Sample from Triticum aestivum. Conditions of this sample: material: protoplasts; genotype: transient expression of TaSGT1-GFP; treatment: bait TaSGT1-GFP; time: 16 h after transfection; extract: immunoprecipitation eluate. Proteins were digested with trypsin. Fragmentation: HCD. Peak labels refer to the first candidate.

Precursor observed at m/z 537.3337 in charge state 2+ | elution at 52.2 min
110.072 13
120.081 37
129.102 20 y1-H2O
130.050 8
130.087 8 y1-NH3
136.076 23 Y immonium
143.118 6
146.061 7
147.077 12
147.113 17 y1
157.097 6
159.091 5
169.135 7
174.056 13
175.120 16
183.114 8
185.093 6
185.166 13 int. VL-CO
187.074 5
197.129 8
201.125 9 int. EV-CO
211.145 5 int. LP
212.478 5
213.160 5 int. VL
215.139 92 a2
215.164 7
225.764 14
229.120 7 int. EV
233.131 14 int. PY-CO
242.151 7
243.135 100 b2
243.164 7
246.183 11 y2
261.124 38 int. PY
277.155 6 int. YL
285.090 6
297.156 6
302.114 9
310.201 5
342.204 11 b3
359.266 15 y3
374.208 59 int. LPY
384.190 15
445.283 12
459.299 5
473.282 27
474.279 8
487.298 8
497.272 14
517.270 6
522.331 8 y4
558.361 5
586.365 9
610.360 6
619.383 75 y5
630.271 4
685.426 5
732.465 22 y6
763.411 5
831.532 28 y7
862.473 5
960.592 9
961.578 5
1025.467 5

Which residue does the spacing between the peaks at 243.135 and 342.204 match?
The separation is 99.069, consistent with valine (V) at residue mass 99.068.

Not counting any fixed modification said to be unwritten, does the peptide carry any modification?
No.

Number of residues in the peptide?
Length: 9 residues.

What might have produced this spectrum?
LEVLPYLVK, 0.99

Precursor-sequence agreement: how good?
Calculated m/z: 537.3339; error: -0.4 ppm.

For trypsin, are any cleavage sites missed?
No missed cleavages.

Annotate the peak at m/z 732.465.
m/z 732.465 = y6; the last 6 residues (LPYLVK), charge 1+.